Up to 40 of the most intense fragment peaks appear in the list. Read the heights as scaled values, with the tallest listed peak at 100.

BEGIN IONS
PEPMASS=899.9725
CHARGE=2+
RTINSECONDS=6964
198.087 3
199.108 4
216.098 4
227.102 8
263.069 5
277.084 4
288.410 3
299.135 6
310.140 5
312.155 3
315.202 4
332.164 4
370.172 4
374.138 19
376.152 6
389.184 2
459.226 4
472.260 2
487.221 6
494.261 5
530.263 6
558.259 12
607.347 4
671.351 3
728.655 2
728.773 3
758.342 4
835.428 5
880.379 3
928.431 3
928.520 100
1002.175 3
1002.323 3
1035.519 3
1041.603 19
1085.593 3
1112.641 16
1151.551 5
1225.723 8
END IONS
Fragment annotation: {"928.520": "y10", "374.138": "internal PEM(ox)", "1041.603": "y11", "1112.641": "y12", "558.259": "internal PEM(ox)LA", "1225.723": "y13", "227.102": "internal EP", "487.221": "internal PEM(ox)L", "277.084": "internal EM(ox)", "199.108": "internal EP-CO", "216.098": "internal AGS", "370.172": "internal PAGSG", "332.164": "internal M(ox)LA", "758.342": "b7", "198.087": "internal AGS-H2O"}
Leading candidate: AEPEM(ox)LAIPAGSGAITVR
Probability correct: 60%
Neutral mass: 1797.930 Da

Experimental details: The origin of the sample is Chlorobaculum tepidum TLS. Recorded for this sample: material: whole cell lysate; time: 20 hours post incubation. The protease used was trypsin. Dissociation method: HCD.